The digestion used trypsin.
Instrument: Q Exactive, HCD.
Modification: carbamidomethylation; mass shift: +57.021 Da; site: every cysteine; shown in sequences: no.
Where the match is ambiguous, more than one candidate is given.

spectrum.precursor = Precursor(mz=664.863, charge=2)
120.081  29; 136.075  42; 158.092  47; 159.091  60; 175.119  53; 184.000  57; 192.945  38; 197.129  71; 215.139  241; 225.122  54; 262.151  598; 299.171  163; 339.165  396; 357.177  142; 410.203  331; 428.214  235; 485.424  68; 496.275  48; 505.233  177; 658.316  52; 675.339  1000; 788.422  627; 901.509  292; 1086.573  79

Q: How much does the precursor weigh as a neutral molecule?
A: It is 1327.711 Da, since (m/z − 1.00728) × 2 gives that value.

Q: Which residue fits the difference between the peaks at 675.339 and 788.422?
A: Difference 113.083, in line with leucine or isoleucine (L/I) (residue mass 113.084).

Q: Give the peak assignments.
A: {"175.119": "y1 +R", "262.151": "y2 +S", "505.233": "y5 +AGD", "675.339": "y7 +GL", "788.422": "y8 +I", "901.509": "y9 +L", "357.177": "b3 +ELN", "428.214": "b4 +A", "158.092": "y1-17", "658.316": "y7-17", "225.122": "b2-18", "339.165": "b3-18", "410.203": "b4-18", "215.139": "a2", "299.171": "internal LNA"}

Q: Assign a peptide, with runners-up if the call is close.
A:
1. ELNALIGLAGDSR (0.99)

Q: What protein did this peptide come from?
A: EF-hand calcium-binding domain-containing protein 14 (EFCAB14, O75071), residues 6 to 18.